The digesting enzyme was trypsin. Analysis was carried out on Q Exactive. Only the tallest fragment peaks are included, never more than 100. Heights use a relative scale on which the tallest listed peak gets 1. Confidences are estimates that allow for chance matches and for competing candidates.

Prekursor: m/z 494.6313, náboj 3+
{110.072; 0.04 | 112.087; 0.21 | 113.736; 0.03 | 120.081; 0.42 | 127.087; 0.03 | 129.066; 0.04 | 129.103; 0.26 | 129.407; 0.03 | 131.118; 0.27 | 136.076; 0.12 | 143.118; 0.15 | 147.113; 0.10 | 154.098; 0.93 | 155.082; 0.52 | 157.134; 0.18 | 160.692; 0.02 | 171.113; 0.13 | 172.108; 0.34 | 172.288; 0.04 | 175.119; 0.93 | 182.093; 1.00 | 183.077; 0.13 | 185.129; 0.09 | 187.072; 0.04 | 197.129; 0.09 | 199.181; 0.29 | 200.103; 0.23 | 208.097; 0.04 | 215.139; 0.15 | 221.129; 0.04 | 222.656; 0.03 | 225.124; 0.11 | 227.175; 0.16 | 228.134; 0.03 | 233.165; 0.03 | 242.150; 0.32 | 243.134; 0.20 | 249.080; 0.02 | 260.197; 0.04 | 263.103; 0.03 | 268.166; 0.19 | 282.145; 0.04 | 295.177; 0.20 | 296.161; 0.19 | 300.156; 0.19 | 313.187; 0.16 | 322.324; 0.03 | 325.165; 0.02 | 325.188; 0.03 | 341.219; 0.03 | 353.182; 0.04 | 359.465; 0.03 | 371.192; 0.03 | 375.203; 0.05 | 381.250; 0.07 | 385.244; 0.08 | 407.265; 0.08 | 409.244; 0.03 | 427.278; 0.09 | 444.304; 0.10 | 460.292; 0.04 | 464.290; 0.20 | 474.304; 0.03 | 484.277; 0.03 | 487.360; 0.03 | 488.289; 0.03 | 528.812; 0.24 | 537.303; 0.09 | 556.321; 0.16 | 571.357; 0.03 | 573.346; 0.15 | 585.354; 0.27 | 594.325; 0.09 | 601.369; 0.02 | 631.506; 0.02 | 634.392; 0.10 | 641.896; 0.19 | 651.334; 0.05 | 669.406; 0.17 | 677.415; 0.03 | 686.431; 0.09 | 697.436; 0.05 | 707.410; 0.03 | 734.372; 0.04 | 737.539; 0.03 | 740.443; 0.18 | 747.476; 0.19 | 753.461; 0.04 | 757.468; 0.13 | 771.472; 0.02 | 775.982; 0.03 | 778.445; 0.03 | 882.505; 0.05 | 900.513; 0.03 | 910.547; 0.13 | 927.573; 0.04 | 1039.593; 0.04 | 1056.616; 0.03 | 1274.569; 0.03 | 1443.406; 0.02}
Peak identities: 175.119: y1, 444.304: y3, 222.656: y3(2+), 573.346: y4, 686.431: y5, 757.468: y6, 927.573: y8, 464.290: y8(2+), 1056.616: y9, 528.812: y9(2+), 585.354: y10(2+), 641.896: y11(2+), 677.415: y12(2+), 200.103: b2, 313.187: b3, 427.278: y3-NH3, 556.321: y4-NH3, 669.406: y5-NH3, 740.443: y6-NH3, 910.547: y8-NH3, 1039.593: y9-NH3, 182.093: b2-H2O, 183.077: b2-NH3, 295.177: b3-H2O, 296.161: b3-NH3, 409.244: b4-NH3, 537.303: b5-H2O, 594.325: b6-H2O, 707.410: b7-H2O, 778.445: b8-H2O, 172.108: a2, 143.118: internal GL-CO, 157.134: internal AI-CO, 171.113: internal GL, 185.129: internal AI, 187.072: internal EG, 199.181: internal IL-CO, 215.139: internal LE-CO, 225.124: internal LE-H2O, 227.175: internal IL, 242.150: internal GLA, 243.134: internal LE, 282.145: internal LEG-H2O, 300.156: internal LEG, 371.192: internal EGLA, 112.087: immonium R-NH3
Match: QAILEGLAIELRR (99%)
Modified residues: none; Molecular formula: C65H116N20O19; Precursor error: -0.3 ppm; Matched intensity: 63%; Cleavages seen: 10 of 12; Observed mass: 1480.872 Da